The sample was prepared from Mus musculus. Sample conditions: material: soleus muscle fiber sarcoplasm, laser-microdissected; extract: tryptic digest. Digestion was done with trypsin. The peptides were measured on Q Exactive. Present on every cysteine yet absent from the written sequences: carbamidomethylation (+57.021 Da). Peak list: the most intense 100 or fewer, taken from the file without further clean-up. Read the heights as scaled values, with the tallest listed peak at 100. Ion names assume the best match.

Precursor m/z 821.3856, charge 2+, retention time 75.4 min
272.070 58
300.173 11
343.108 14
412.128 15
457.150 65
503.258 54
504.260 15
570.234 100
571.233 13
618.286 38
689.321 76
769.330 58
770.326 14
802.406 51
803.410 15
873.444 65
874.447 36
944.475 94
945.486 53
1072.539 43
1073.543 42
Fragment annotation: 503.258 -> y4, 618.286 -> y5 +D, 689.321 -> y6 +A, 802.406 -> y7 +I, 873.444 -> y8 +A, 944.475 -> y9 +A, 1072.539 -> y10 +Q, 272.070 -> b2 +[Gln->pyro-Glu]-QC, 343.108 -> b3 +A, 457.150 -> b4 +N, 570.234 -> b5 +L, 769.330 -> b7 +QA, 504.260 -> y4 M+1, 571.233 -> b5 M+1, 803.410 -> y7 M+1, 874.447 -> y8 M+1, 945.486 -> y9 M+1, 1073.543 -> y10 M+1
Possible peptides:
* [Gln->pyro-Glu]-QCANLQAAIADAEQR: very high
Mods: cyclisation to pyroglutamate on the N-terminus; Chemical formula: C66H108N22O25S; Monoisotopic mass: 1640.7577 Da; Matched intensity: 96%; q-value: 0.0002; Order not shown by the fragments: Q1-C2, A12-R15